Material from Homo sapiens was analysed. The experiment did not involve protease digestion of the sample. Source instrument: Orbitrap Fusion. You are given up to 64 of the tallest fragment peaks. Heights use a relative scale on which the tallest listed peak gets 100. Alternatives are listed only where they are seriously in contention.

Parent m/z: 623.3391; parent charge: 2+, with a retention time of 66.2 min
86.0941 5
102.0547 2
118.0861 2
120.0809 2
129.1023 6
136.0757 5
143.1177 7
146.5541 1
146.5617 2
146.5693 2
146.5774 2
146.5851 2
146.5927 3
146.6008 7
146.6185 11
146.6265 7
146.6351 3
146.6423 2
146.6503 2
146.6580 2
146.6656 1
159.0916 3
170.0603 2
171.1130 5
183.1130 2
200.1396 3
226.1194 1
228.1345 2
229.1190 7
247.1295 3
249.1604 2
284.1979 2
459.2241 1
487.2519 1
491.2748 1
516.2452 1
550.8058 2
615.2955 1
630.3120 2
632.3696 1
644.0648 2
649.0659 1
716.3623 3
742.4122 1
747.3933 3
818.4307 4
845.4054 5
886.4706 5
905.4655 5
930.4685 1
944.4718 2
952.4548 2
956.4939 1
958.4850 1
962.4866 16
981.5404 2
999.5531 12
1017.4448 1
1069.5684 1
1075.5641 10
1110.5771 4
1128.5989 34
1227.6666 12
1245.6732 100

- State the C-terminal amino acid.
  V = valine.

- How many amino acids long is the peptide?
  A total of 13 residues.

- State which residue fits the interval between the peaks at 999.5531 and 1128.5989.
  The difference is 129.0458, which corresponds to glutamate (E), residue mass 129.0426.

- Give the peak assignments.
  118.0861 → y1 +V
247.1295 → y2 +E
632.3696 → y6
747.3933 → y7 +D
818.4307 → y8 +A
905.4655 → y9 +S
962.4866 → y10 +G
1075.5641 → y11 +L
171.1130 → b2 +GL
284.1979 → b3 +L
742.4122 → b8
886.4706 → b10 +GS
999.5531 → b11 +L
1128.5989 → b12 +E
229.1190 → y2-H2O
944.4718 → y10-H2O
981.5404 → b11-H2O
491.2748 → b11-H2O++
1110.5771 → b12-H2O
143.1177 → a2
1245.6732 → parent
102.0547 → imm(E)

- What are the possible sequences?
  GLLGSADKGSLEV
Chance of being right: 99%

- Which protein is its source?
  FAST kinase domain-containing protein 4 (TBRG4, Q969Z0), residues 502 to 514.

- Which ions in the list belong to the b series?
  b2, b3, b8, b10, b11 and b12.

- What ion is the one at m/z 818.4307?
  The annotation at m/z 818.4307 is y8, which stands for the last 8 residues (ADKGSLEV), charge 1+.

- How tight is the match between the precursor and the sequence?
  Using the theoretical m/z of 623.3379, one obtains an error of +1.9 ppm.